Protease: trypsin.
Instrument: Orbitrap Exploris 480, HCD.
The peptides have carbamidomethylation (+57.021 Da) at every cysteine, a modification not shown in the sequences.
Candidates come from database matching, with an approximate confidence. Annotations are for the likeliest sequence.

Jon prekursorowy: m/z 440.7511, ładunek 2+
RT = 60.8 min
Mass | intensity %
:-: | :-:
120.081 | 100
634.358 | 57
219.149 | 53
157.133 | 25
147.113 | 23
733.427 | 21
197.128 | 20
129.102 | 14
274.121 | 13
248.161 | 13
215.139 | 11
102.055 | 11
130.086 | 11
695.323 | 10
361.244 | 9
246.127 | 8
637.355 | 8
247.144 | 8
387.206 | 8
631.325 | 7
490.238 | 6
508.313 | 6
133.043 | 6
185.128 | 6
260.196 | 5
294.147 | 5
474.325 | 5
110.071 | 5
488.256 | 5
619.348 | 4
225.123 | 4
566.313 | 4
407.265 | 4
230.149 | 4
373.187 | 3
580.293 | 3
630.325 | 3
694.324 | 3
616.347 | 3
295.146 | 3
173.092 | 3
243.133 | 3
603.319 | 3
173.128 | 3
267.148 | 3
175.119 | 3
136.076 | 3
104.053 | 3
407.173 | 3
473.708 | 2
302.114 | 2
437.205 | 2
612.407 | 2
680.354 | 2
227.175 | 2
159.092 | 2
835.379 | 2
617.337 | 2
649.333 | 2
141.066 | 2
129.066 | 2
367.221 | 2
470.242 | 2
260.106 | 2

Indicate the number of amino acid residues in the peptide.
It contains 7 residues.

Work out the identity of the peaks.
147.113 → y1
248.161 → y2
361.244 → y3
474.325 → y4
634.358 → y5
733.427 → y6
367.221 → y6^2
247.144 → b2
407.173 → b3
129.102 → y1-18
130.086 → y1-17
230.149 → y2-18
616.347 → y5-18
617.337 → y5-17
219.149 → a2
197.128 → internal-LT-18
215.139 → internal-LT
227.175 → internal-LL
246.127 → internal-CL-28
260.106 → internal-VC
274.121 → internal-CL
373.187 → internal-VCL
387.206 → internal-CLL
488.256 → internal-CLLT
120.081 → immonium F
133.043 → immonium C(cam)

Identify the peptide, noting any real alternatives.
{"FVCLLTK": 0.99}

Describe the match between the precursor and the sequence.
Referenced to the computed m/z of 440.7517, the error is -1.3 ppm.

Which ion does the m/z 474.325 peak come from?
The peak at m/z 474.325 is assigned to y4, which represents the last 4 residues (LLTK), charge 1+.

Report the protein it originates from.
NADPH-dependent glutamate synthase small chain (BT_4310, Q89ZR6, Bacteroides thetaiotaomicron), residues 194 to 200 (shared; other genes: 19).